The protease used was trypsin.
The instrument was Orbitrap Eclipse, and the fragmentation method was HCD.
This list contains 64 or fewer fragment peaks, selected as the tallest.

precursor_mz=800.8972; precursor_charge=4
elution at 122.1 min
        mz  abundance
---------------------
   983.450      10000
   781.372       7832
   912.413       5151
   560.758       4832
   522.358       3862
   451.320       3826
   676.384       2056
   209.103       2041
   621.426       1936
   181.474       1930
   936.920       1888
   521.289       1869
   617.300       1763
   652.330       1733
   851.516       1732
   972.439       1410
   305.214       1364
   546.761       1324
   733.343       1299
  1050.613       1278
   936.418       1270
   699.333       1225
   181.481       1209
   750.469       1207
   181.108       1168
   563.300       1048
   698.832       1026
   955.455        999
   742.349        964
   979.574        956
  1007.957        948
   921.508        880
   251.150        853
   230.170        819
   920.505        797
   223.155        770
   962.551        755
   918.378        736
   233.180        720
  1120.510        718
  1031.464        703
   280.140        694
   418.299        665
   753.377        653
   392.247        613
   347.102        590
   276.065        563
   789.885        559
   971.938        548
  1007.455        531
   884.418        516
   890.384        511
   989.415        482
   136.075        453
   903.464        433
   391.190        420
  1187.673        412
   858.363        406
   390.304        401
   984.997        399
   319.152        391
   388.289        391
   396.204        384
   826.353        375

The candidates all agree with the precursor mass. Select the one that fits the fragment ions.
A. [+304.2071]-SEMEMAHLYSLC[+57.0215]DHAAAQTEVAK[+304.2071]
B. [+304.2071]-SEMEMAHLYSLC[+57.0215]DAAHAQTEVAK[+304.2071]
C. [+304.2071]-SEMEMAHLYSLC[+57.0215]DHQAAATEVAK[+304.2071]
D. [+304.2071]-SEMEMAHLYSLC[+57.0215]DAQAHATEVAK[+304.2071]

Pick B, [+304.2071]-SEMEMAHLYSLC[+57.0215]DAAHAQTEVAK[+304.2071]. Totals of matched b and y ions: 19 for A, 22 for B, 17 for C and 18 for D.

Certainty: near certain, 99%
Fragment assignments: 136.08 = Imm-Y, 181.11 = internal-AH-CO, 209.10 = internal-AH, 223.16 = internal-HL-CO, 251.15 = internal-HL, 276.07 = internal-C[+57.0215]D, 280.14 = internal-AAH, 305.21 = whole tag, 347.10 = internal-C[+57.0215]DA, 392.25 = b1, 451.32 = y1, 521.29 = b2, 522.36 = y2, 560.76 = b7²⁺, 617.30 = b8²⁺, 621.43 = y3, 652.33 = b3, 698.83 = b9²⁺, 699.33 = b9²⁺ M+1, 733.34 = b10-H2O²⁺, 742.35 = b10²⁺, 750.47 = y4, 753.38 = a4, 781.37 = b4, 789.89 = b11-H2O²⁺, 851.52 = y5, 884.42 = a5, 912.41 = b5, 936.42 = b13²⁺, 936.92 = b13²⁺ M+1, 955.46 = a6, 962.55 = y6-NH3, 971.94 = b14²⁺, 979.57 = y6, 983.45 = b6, 1007.46 = b15²⁺, 1007.96 = b15²⁺ M+1, 1050.61 = y7, 1120.51 = b7, 1187.67 = y8